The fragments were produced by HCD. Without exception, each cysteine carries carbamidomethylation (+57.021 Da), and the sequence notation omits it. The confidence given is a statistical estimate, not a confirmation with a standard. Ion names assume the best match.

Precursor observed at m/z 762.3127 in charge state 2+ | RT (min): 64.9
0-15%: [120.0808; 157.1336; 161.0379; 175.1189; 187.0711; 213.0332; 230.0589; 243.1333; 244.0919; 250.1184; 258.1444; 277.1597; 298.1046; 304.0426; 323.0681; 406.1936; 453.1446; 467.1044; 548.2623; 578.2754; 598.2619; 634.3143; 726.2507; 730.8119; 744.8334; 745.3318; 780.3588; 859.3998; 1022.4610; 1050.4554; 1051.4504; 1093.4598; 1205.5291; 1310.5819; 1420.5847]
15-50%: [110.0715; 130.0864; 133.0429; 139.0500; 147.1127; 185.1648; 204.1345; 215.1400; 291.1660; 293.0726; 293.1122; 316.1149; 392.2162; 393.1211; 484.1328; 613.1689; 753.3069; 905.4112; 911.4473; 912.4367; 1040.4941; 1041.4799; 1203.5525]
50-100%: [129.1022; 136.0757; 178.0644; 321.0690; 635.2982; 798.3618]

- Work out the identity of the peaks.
  147.1127 = y1; 204.1345 = y2; 291.1660 = y3; 392.2162 = y4; 578.2754 = y6; 635.2982 = y7; 798.3618 = y8; 911.4473 = y9; 1040.4941 = y10; 1203.5525 = y11; 321.0690 = b2; 484.1328 = b3; 613.1689 = b4; 726.2507 = b5; 129.1022 = y1-H2O; 130.0864 = y1-NH3; 780.3588 = y8-H2O; 133.0429 = a1; 293.0726 = a2; 753.3069 = prec-H2O++; 187.0711 = internal-GE; 215.1400 = internal-EI-CO; 243.1333 = internal-EI; 244.0919 = internal-GGE; 293.1122 = internal-YE; 406.1936 = internal-YEI; 453.1446 = internal-CYE; 136.0757 = immonium Y

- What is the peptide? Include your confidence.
  CCYEIYGGETSGK
Confidence: high

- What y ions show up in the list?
  y1, y2, y3, y4, y6, y7, y8, y9, y10 and y11.

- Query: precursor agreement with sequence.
  The theoretical m/z is 762.3107, which gives an error of +2.6 ppm.

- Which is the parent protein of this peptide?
  DNA-directed RNA polymerase I subunit RPA1 (POLR1A, O95602), residues 764 to 776.